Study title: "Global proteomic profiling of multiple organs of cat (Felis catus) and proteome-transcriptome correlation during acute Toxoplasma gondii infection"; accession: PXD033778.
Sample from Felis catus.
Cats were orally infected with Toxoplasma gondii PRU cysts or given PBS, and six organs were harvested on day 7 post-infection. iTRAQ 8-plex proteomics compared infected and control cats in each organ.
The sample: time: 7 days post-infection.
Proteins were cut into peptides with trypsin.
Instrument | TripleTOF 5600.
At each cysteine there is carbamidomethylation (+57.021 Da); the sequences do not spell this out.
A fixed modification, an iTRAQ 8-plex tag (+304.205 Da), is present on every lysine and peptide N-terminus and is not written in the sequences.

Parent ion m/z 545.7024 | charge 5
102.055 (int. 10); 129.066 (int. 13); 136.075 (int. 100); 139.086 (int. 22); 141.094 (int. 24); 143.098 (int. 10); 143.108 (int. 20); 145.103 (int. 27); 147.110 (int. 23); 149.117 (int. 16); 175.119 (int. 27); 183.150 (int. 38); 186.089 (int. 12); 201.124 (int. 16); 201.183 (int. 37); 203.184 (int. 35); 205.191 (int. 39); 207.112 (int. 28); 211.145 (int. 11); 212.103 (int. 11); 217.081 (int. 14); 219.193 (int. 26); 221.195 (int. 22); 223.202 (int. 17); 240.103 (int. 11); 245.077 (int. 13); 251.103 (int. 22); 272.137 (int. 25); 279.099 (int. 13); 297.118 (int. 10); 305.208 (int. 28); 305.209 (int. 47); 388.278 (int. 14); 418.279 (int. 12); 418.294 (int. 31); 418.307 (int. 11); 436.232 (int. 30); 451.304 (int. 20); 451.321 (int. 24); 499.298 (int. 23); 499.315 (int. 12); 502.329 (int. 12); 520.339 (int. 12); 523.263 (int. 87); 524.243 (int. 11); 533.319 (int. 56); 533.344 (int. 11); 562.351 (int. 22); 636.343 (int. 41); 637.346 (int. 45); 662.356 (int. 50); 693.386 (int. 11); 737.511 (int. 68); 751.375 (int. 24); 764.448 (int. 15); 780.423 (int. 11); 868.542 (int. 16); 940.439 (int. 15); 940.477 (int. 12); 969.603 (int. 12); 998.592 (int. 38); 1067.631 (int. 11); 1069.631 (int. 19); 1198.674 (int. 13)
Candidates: {"IDEYDYSKPIQGQQK": "90%"}
Modifications: only the fixed ones
Calculated monoisotopic mass: 2723.4898 Da
Share of listed intensity explained: 24%
Backbone bonds with an ion: 6 of 14
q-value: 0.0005
Protein: Succinate dehydrogenase [ubiquinone] flavoprotein subunit, mitochondrial (SDHA, A0ABI7VTC6)
Residues: 613-627
Taxon: Felis catus
Precursor neutral mass: 2723.476 Da
Residues whose order the peaks leave open: Y4-D5, Y6-Q11, G12-Q14
Peak assignments:
451.321,y1
764.448,y4
418.294,b1
533.319,b2
662.356,b3
940.439,b5
562.351,y2-NH3
102.055,imm. E
136.075,imm. Y
305.209,intact tag